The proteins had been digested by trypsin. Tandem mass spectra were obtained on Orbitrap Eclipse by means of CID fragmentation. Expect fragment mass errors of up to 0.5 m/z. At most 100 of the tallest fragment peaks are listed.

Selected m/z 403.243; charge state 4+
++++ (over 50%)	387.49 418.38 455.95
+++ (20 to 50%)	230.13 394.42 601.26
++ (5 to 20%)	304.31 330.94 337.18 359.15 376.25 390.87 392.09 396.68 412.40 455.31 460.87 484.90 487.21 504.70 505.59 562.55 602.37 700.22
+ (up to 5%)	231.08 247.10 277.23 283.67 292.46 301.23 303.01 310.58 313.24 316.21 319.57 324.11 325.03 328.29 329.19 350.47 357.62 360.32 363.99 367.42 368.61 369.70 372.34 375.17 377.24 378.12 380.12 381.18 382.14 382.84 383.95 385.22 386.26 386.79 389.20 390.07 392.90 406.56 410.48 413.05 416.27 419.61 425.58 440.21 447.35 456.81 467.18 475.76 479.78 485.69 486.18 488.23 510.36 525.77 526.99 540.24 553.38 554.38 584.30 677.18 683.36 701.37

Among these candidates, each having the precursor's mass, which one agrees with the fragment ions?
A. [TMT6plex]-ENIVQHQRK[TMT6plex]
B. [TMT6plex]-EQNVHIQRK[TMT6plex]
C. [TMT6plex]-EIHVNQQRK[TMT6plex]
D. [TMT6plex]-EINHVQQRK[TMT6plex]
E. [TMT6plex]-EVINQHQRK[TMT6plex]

Choose B, [TMT6plex]-EQNVHIQRK[TMT6plex]. The number of matched b and y ions is 8 for A, 18 for B, 10 for C, 9 for D and 8 for E.

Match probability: 99%
Ions assigned: 304.31 y5(3+); 330.94 y3(2+); 337.18 y6(3+); 376.25 y1; 377.24 y1 isotope; 387.49 y4(2+); 455.95 y5(2+); 487.21 b2; 488.23 b2 isotope; 505.59 y6(2+); 601.26 b3; 602.37 b3 isotope; 700.22 b4; 701.37 b4 isotope